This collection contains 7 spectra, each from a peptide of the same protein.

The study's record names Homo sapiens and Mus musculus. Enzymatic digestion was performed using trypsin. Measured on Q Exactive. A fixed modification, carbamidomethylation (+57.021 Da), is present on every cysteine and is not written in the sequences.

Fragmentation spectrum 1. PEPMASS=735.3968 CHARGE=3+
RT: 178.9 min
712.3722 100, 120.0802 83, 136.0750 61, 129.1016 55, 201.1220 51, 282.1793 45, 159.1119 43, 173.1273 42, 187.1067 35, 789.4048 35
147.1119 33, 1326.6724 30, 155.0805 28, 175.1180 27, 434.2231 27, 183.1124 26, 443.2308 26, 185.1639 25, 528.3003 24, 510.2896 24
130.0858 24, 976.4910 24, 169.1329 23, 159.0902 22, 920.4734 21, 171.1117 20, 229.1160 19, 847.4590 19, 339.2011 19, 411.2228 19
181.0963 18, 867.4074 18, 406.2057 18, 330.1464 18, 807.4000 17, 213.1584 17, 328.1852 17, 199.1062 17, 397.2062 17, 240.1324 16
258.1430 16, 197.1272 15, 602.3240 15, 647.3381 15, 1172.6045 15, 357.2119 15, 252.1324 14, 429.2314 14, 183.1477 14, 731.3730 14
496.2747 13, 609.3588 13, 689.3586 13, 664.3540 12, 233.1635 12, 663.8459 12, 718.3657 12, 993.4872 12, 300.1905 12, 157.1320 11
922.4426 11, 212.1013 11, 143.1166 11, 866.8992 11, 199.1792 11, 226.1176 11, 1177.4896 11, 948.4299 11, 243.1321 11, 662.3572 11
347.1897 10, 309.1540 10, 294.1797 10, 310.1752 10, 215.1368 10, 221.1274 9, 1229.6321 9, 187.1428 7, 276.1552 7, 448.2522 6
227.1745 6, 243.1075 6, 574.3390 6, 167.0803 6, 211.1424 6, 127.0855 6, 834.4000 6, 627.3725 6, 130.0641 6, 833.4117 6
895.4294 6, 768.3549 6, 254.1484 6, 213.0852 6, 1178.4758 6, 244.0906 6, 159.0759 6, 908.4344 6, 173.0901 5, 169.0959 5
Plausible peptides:
1. VTVLDVPGPPGPVEISNVSAEK (0.99)
Marked peaks: y1 = 147.11; y2 = 276.16; y3 = 347.19; y4 = 434.22; y6 = 647.34; y8 = 847.46; y9 = 976.49; y11 = 1172.60; y12 = 1229.63; y13 = 1326.67; y13++ = 663.85; y14++ = 712.37; y16++ = 789.40; b2 = 201.12; b3 = 300.19; b5 = 528.30; b6 = 627.37; y1-H2O = 129.10; y1-NH3 = 130.09; y2-H2O = 258.14; b2-H2O = 183.11; b3-H2O = 282.18; b5-H2O = 510.29; b6-H2O = 609.36; a2 = 173.13; int PGP = 252.13; int VPG = 254.15; int GPPG = 309.15; int VLD = 328.19; int PGPPG = 406.21; int TVLD = 429.23; int PPGPV = 448.25

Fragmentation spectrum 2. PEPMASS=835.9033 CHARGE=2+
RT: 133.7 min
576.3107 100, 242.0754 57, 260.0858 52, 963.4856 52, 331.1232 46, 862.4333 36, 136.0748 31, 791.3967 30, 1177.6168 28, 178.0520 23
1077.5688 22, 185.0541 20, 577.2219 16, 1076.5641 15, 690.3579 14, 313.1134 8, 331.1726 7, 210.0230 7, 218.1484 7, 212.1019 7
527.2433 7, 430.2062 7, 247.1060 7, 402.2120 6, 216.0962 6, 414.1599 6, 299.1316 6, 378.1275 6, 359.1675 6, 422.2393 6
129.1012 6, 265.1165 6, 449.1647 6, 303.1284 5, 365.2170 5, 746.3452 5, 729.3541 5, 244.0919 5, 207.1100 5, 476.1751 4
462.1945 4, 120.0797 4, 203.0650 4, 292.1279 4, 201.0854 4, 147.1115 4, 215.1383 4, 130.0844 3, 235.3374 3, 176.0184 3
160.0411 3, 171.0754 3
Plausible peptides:
1. DSGAYTLTATNPGGFAK (0.99)
Marked peaks: y1 = 147.11; y2 = 218.15; y3 = 365.22; y4 = 422.24; y6 = 576.31; y7 = 690.36; y8 = 791.40; y9 = 862.43; y10 = 963.49; y11 = 1076.56; y12 = 1177.62; b2 = 203.07; b3 = 260.09; b4 = 331.12; y1-H2O = 129.10; y1-NH3 = 130.08; b2-H2O = 185.05; b3-H2O = 242.08; b4-H2O = 313.11; b5-H2O = 476.18; b6-H2O = 577.22; a4 = 303.13; int NP = 212.10; int TL = 215.14; int TN = 216.10; int YT-H2O = 247.11; int YT = 265.12; int GAY = 292.13; int PGGF = 359.17; int PGGFA = 430.21; imm. F = 120.08; imm. Y = 136.07

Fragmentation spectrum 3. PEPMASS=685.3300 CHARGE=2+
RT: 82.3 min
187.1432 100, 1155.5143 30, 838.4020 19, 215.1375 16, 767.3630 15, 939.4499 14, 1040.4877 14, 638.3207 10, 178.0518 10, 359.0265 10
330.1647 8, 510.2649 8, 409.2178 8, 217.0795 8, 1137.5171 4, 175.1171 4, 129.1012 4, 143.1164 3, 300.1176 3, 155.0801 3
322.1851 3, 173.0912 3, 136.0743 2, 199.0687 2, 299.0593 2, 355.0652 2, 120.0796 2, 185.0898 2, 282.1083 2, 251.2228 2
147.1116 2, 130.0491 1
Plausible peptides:
1. TIDTTAEQTSFR (0.99)
Marked peaks: y1 = 175.12; y2 = 322.19; y3 = 409.22; y4 = 510.26; y5 = 638.32; y6 = 767.36; y7 = 838.40; y8 = 939.45; y9 = 1040.49; y10 = 1155.51; b2 = 215.14; b3 = 330.16; y10-H2O = 1137.52; a2 = 187.14; int TA-H2O = 155.08; int TA = 173.09; int DT-H2O = 199.07; int DT = 217.08; imm. F = 120.08

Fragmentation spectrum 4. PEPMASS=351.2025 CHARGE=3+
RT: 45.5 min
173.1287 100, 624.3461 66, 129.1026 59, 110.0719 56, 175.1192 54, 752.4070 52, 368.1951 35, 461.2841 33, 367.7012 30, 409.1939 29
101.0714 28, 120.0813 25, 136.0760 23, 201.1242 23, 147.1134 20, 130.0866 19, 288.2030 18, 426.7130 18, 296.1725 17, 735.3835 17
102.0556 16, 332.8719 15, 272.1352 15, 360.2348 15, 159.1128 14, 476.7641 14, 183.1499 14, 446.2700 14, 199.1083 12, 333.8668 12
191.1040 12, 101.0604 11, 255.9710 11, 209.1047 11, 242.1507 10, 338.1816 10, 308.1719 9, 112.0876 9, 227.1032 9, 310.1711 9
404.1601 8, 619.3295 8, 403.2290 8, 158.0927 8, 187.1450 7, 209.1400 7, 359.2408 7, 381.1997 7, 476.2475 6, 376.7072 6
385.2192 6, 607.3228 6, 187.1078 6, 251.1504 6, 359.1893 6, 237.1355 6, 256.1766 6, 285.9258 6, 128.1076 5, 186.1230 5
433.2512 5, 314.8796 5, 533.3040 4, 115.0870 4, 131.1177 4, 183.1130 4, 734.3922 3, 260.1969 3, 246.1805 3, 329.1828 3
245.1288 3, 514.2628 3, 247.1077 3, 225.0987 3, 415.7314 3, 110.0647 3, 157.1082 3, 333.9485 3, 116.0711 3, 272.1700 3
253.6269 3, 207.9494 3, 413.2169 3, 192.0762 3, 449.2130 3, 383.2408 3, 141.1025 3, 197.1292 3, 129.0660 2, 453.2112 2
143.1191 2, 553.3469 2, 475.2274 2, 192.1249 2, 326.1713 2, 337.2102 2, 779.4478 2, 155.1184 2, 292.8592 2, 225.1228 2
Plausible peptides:
1. VSLQYTGKR (0.99)
Marked peaks: y1 = 175.12; y3 = 360.23; y4 = 461.28; y5 = 624.35; y6 = 752.41; y6++ = 376.71; y7++ = 433.25; y8++ = 476.76; b2 = 187.11; y1-H2O = 157.11; y1-NH3 = 158.09; y5-NH3 = 607.32; y6-H2O = 734.39; y6-NH3 = 735.38; y6-H2O++ = 367.70; y6-NH3++ = 368.20; a2 = 159.11; int SLQ = 329.18; imm. Q = 101.07; imm. R-NH3 = 112.09; imm. Y = 136.08
Likely also present: RDHPLPEVAHVK [z=4] - y1 = 147.11; y2 = 246.18; b2 = 272.14; y3 = 383.24; b3 = 409.19; y5 = 553.35; b5 = 619.33; y7 = 779.45

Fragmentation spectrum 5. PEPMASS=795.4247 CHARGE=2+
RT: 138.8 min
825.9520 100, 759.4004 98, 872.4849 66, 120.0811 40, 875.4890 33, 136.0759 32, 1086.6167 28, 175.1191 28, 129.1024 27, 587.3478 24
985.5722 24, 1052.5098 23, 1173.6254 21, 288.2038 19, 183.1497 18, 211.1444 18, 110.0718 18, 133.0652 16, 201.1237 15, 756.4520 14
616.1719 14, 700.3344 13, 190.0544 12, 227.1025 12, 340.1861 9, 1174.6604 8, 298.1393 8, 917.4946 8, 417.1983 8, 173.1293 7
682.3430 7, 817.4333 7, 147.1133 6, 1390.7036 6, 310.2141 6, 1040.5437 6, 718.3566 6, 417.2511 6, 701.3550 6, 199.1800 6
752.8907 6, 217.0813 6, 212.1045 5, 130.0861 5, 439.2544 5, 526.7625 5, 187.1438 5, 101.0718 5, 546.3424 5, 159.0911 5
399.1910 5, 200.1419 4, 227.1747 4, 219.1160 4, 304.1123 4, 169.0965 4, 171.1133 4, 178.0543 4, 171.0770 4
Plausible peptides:
1. LSDTSTLIGDAVELR (0.99)
Marked peaks: y1 = 175.12; y2 = 288.20; y5 = 587.35; y7 = 759.40; y8 = 872.48; y9 = 985.57; y10 = 1086.62; b2 = 201.12; b4 = 417.20; b7 = 718.36; b3-H2O = 298.14; b4-H2O = 399.19; a2 = 173.13; int SDT = 304.11

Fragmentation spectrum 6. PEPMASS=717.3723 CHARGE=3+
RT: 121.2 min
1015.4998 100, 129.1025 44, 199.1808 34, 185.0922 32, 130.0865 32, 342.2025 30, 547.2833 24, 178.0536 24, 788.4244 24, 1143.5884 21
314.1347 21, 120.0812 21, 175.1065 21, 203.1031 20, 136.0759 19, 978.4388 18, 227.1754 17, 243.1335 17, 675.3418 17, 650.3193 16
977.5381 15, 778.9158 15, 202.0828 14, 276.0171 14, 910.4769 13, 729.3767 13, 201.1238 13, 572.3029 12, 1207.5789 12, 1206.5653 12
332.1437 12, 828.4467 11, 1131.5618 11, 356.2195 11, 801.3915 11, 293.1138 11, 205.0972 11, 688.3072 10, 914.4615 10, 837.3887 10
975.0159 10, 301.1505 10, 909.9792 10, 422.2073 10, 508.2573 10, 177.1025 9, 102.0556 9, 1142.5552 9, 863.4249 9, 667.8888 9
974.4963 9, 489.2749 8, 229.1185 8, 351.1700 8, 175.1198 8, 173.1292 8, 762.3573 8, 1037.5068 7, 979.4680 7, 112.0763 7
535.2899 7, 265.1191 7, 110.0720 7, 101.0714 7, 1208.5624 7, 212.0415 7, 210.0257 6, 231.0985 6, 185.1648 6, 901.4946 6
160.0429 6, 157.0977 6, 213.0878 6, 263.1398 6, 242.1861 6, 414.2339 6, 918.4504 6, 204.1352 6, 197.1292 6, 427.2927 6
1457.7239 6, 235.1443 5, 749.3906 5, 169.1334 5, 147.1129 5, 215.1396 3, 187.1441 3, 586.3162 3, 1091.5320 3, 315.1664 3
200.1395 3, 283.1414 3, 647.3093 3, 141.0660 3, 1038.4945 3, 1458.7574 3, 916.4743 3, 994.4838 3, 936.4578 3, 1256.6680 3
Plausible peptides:
1. TTEYVVSNLKPGVNYYFR (0.99)
Marked peaks: y1 = 175.12; y3++ = 243.13; y5 = 762.36; y7 = 918.45; y8 = 1015.50; y8++ = 508.26; y9 = 1143.59; y9++ = 572.30; y10 = 1256.67; y12++ = 729.38; y13++ = 778.92; y14++ = 828.45; y15++ = 909.98; y16++ = 974.50; b2 = 203.10; b3 = 332.14; b2-H2O = 185.09; b3-H2O = 314.13; b6-H2O = 675.34; a2 = 175.11; int VSN-H2O = 283.14; int VSN = 301.15; int SNL = 315.17; int VSNL = 414.23; imm. E = 102.06; imm. F = 120.08; imm. Y = 136.08; y15++ isotope = 910.48
Likely also present: ILDIDNVDLAM[Oxidation]GK [z=2] - y1 = 147.11; y2 = 204.14; b2 = 227.18; b3 = 342.20; y3 = 351.17; y4 = 422.21; y5 = 535.29; y6 = 650.32; y7 = 749.39; y8 = 863.42; y11 = 1206.57

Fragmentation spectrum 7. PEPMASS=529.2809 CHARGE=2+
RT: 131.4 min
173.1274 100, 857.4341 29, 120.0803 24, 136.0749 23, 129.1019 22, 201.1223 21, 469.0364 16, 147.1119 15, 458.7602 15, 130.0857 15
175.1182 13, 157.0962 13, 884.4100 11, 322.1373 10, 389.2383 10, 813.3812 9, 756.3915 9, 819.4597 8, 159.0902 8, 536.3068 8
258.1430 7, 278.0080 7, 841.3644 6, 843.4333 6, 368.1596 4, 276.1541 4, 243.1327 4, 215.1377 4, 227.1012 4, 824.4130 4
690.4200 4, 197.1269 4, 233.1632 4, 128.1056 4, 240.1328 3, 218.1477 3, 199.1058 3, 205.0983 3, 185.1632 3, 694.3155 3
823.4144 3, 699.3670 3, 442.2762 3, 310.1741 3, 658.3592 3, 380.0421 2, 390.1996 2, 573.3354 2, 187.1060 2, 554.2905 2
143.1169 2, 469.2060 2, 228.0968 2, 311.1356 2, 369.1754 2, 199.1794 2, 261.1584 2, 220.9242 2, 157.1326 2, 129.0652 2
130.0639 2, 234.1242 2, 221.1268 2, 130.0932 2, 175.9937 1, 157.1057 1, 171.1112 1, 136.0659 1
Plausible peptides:
1. SITGYFLEK (0.99)
Marked peaks: y1 = 147.11; y2 = 276.15; y3 = 389.24; y4 = 536.31; y5 = 699.37; y6 = 756.39; y7 = 857.43; b2 = 201.12; y1-H2O = 129.10; y1-NH3 = 130.09; y2-H2O = 258.14; a2 = 173.13; int IT-H2O = 197.13; int IT = 215.14; int FL-CO = 233.16; int LE = 243.13; int FL = 261.16; int YF = 311.14; int TGY = 322.14; int GYF = 368.16; int FLE = 390.20; int TGYF = 469.21; imm. F = 120.08; imm. Y = 136.07
Likely also present: AAPEMVSLLK [z=2] - b3 = 240.13; b4 = 369.18; y6 = 690.42; y7 = 819.46

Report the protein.
Titin (TTN, Q8WZ42, Homo sapiens).